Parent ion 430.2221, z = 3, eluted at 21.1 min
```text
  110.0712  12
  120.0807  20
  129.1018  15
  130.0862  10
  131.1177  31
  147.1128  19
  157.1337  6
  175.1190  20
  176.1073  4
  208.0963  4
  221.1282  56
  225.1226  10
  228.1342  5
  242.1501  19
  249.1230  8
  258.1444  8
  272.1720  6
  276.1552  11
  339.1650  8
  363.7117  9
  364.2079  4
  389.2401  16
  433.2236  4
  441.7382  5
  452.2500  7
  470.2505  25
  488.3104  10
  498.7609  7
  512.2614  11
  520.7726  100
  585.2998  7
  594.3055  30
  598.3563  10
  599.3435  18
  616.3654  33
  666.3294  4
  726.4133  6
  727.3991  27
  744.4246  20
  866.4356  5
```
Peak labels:
  175.1190 y1+
  441.7382 y6++
  470.2505 y7++
  520.7726 y8++
  594.3055 y9++
  249.1230 b2+
  727.3991 y5-H2O+
  433.2236 y6-NH3++
  512.2614 y8-NH3++
  585.2998 y9-H2O++
  221.1282 a2+
  110.0712 imm(H)
  120.0807 imm(F)
First choice: TFTGHREWVR (prob. 0.99)
Mods: none
Elemental formula: C58H85N19O15
Theoretical neutral mass: 1287.6473 Da
Backbone bonds with an ion: 5 of 9
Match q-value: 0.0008
Observed mass: 1287.644 Da
Stretches of unproven order: H5-V9

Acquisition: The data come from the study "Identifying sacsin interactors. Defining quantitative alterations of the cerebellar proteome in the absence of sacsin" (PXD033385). Species in the dataset: Homo sapiens and Mus musculus. Enzyme used for proteolysis: trypsin. Peptide fragmentation: HCD.